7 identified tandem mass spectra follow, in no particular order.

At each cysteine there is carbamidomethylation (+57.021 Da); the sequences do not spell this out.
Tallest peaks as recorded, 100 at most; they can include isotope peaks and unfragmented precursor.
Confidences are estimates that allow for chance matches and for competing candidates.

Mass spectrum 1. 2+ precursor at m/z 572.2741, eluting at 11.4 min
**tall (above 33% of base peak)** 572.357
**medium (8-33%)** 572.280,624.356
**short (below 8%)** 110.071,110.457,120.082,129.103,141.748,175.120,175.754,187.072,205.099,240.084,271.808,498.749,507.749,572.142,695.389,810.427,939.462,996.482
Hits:
  FGEDAGYTKR	near certain
Formula: C50H74N14O17
Calculated monoisotopic mass: 1142.5356 Da
Intensity explained: 32%
Fragment matches: 120.082 is immonium F, 175.120 is y1, 187.072 is internal-GE, 205.099 is b2, 498.749 is y9^2, 572.280 is precursor^2, 624.356 is y5, 695.389 is y6, 939.462 is y8, 996.482 is y9

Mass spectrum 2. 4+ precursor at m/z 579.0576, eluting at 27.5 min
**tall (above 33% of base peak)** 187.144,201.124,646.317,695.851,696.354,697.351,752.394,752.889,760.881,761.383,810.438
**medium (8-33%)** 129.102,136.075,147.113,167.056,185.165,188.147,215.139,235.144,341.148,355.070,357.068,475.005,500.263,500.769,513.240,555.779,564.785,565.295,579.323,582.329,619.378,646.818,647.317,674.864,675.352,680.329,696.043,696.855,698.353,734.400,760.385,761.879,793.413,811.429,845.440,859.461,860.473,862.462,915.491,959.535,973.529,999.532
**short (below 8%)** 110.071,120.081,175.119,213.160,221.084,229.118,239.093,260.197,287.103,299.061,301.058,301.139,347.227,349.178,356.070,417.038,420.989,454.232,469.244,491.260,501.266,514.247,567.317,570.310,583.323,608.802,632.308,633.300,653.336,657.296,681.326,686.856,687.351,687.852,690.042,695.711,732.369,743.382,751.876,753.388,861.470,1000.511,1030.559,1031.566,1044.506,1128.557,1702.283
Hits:
  DIKPENLLVYEHQDGSKSLK	near certain
Formula: C102H165N27O34
Calculated monoisotopic mass: 2312.2012 Da
Intensity explained: 50%
Fragment matches: 110.071 is immonium H, 129.102 is y1-H2O, 136.075 is immonium Y, 147.113 is y1, 185.165 is internal-LV-CO, 201.124 is a2, 213.160 is internal-LV, 229.118 is b2, 260.197 is y2, 341.148 is internal-PEN, 347.227 is y3, 349.178 is b6^2, 454.232 is internal-PENL, 491.260 is y9-H2O^2, 500.263 is y9^2, 500.769 is y9^2 iso1, 501.266 is y9^2 iso2, 555.779 is y10-H2O^2, 564.785 is y10^2, 565.295 is b5-H2O, 567.317 is internal-PENLL, 619.378 is y6, 646.317 is y11^2, 646.818 is y11^2 iso1, 647.317 is y11^2 iso2, 680.329 is b6-NH3, 681.326 is b6-NH3 iso1, 695.711 is y18^3, 695.851 is y12^2, 696.043 is y18^3 iso1, 696.354 is y12^2 iso1, 696.855 is y12^2 iso2, 734.400 is y7, 743.382 is y13-H2O^2, 752.394 is y13^2, 752.889 is y13^2 iso1, 753.388 is y13^2 iso2, 793.413 is b7-NH3, 810.438 is b7, 845.440 is y8-NH3, 862.462 is y8, 999.532 is y9, 1128.557 is y10

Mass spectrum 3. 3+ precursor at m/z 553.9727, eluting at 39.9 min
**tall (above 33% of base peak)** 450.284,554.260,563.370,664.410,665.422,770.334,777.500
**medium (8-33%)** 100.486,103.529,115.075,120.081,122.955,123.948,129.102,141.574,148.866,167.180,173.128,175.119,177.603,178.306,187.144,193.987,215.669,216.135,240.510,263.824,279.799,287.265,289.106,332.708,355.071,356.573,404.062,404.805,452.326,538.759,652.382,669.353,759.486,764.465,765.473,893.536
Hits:
  (ac)-GDPSKQDILTIFKR	very likely
Formula: C74H122N20O23
Calculated monoisotopic mass: 1658.8992 Da
Intensity explained: 36%
Fragment matches: 120.081 is immonium F, 175.119 is y1, 332.708 is y5^2, 450.284 is y3, 563.370 is y4, 664.410 is y5, 759.486 is y6-H2O, 770.334 is b7, 777.500 is y6

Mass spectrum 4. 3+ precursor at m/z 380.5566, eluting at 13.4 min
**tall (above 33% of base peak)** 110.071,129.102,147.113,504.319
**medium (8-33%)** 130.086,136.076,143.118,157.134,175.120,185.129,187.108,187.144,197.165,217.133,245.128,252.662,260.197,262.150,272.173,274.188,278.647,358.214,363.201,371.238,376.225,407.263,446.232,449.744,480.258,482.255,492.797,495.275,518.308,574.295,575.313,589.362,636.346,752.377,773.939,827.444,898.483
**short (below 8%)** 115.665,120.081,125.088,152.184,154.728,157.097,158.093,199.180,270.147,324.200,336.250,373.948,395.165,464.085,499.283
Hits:
  KLAADHPFLK	near certain
Formula: C54H86N14O13
Calculated monoisotopic mass: 1138.6499 Da
Intensity explained: 48%
Fragment matches: 110.071 is immonium H, 120.081 is immonium F, 129.102 is y1-H2O, 130.086 is y1-NH3, 147.113 is y1, 252.662 is y4^2, 260.197 is y2, 358.214 is internal-PFL, 395.165 is internal-AADH, 407.263 is y3, 449.744 is y8^2, 482.255 is b5-NH3, 495.275 is internal-HPFL, 499.283 is b5, 504.319 is y4, 636.346 is b6, 827.444 is y7, 898.483 is y8

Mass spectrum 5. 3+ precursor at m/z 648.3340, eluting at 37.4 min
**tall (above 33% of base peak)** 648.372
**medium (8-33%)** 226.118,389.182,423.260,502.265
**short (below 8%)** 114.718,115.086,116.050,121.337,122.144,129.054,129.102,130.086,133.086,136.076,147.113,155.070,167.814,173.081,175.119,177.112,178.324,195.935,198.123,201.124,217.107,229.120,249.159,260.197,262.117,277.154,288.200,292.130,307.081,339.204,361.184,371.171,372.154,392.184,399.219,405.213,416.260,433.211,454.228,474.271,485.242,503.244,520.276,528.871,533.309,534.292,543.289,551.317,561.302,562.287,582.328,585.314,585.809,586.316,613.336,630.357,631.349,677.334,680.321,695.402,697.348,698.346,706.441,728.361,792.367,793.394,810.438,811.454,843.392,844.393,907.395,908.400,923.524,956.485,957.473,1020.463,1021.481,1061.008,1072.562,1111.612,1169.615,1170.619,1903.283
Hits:
  DLKPENILLDDNM(ox)QIR	very likely
Formula: C82H139N23O29S
Calculated monoisotopic mass: 1941.9830 Da
Intensity explained: 7%
Fragment matches: 175.119 is y1, 201.124 is a2, 229.120 is b2, 288.200 is y2, 339.204 is b3-H2O, 416.260 is y3, 677.334 is y5, 680.321 is b6-NH3, 697.348 is b6, 698.346 is b6 iso1, 792.367 is y6, 793.394 is b7-NH3, 810.438 is b7, 843.392 is y7-CH4SO, 844.393 is y7-CH4SO iso1, 907.395 is y7, 908.400 is y7 iso1, 923.524 is b8, 1020.463 is y8

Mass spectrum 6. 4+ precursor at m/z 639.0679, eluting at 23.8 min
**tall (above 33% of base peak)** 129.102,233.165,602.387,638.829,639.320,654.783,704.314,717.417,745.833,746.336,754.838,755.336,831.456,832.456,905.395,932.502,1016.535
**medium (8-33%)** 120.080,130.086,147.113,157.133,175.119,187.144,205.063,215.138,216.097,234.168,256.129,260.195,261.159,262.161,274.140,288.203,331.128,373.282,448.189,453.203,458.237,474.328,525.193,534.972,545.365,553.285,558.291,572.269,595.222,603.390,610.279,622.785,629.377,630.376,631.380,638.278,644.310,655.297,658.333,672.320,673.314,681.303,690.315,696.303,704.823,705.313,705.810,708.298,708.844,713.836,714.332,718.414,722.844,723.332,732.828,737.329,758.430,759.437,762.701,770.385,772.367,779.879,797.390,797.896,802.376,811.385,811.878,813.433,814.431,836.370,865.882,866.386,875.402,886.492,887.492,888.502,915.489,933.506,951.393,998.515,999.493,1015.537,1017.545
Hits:
  GM(ox)DKM(ox)IQDGKGDVTITNDGATILK	near certain
Formula: C105H181N29O40S2
Calculated monoisotopic mass: 2552.2462 Da
Intensity explained: 51%
Fragment matches: 129.102 is y1-H2O, 130.086 is y1-NH3, 147.113 is y1, 187.144 is y3^2, 205.063 is b2, 215.138 is internal-TI, 216.097 is internal-TN, 260.195 is y2, 373.282 is y3, 448.189 is b4, 458.237 is y9-NH3^2, 474.328 is y4, 534.972 is y16^3, 545.365 is y5, 595.222 is b5, 602.387 is y6, 603.390 is y6 iso1, 644.310 is b6-CH4SO, 654.783 is b12^2, 704.314 is b13^2, 708.298 is b6, 717.417 is y7, 718.414 is y7 iso1, 745.833 is b14-H2O^2, 746.336 is b14-H2O^2 iso1, 754.838 is b14^2, 755.336 is b14^2 iso1, 772.367 is b7-CH4SO, 802.376 is b15-H2O^2, 811.385 is b15^2, 813.433 is y8-H2O, 814.431 is y8-NH3, 831.456 is y8, 832.456 is y8 iso1, 836.370 is b7, 915.489 is y9-NH3, 932.502 is y9, 933.506 is y9 iso1, 951.393 is b8

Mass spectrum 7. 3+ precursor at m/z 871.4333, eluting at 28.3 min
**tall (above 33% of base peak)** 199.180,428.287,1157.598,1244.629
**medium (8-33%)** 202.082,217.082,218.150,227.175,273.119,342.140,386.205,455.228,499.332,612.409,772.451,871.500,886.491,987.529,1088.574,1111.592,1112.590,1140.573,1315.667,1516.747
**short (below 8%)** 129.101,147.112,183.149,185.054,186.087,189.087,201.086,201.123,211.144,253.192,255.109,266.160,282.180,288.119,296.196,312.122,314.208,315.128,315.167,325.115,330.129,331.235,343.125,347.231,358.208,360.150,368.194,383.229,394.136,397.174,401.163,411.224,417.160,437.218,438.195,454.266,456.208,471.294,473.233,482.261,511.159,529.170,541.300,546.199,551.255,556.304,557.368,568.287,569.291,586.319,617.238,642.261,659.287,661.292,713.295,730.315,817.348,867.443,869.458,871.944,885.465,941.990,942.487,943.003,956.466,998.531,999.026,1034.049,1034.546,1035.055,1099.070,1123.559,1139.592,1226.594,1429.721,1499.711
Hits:
  SEAEEAITSFNGHKPPGSSEPITVK	very likely
Formula: C113H178N30O41
Calculated monoisotopic mass: 2611.2766 Da
Intensity explained: 13%
Fragment matches: 129.101 is y1-H2O, 147.112 is y1, 189.087 is a2, 217.082 is b2, 288.119 is b3, 347.231 is y3, 417.160 is b4, 546.199 is b5, 556.304 is y11^2, 557.368 is y5, 617.238 is b6, 730.315 is b7, 941.990 is y18^2, 942.487 is y18^2 iso1, 998.531 is y19^2, 999.026 is y19^2 iso1, 1034.049 is y20^2, 1034.546 is y20^2 iso1, 1035.055 is y20^2 iso2, 1111.592 is y11, 1112.590 is y11 iso1

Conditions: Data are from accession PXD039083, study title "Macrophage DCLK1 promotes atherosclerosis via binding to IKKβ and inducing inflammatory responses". The sample derives from Homo sapiens. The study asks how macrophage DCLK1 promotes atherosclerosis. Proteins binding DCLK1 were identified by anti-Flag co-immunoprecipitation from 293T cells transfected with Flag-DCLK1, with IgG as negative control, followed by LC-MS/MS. Sample details: strain: HEK293T; material: cell lysate immunoprecipitate; genotype: Flag-DCLK1 overexpression; extract: co-immunoprecipitation. Proteins were digested with trypsin. Fragmentation was carried out by HCD, with Q Exactive Plus as the instrument.